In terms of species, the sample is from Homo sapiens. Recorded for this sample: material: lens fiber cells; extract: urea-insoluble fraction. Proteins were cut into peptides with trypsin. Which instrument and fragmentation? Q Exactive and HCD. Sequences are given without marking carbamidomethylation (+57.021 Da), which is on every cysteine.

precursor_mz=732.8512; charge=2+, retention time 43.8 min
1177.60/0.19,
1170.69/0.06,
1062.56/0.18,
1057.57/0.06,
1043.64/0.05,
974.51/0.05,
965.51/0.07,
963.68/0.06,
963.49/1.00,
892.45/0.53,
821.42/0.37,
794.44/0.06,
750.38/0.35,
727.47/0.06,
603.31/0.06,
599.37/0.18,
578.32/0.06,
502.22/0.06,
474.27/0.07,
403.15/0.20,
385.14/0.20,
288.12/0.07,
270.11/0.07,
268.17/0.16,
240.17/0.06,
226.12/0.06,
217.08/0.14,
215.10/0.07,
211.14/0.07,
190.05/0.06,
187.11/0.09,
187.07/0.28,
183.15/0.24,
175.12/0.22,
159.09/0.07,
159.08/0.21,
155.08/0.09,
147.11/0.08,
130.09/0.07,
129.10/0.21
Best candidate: DATN[Deamidated]VAAAFEEAVR
Certainty: 0.99
Mods: deamidation on N4
Formula: C62H97N17O24
Explained intensity: 67%
Cleavages seen: 10 of 13
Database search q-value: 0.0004
Organism: Homo sapiens
Neutral mass: 1463.688 Da
Labelled peaks:
m/z 159.08: a2
m/z 175.12: y1
m/z 187.07: b2
m/z 187.11: int(N[Deamidated]V-28)
m/z 215.10: int(N[Deamidated]V)
m/z 217.08: int(TN[Deamidated])
m/z 270.11: b3-18
m/z 288.12: b3
m/z 385.14: b4-18
m/z 403.15: b4
m/z 474.27: y4
m/z 502.22: b5
m/z 603.31: y5
m/z 750.38: y6
m/z 821.42: y7
m/z 892.45: y8
m/z 963.49: y9
m/z 1062.56: y10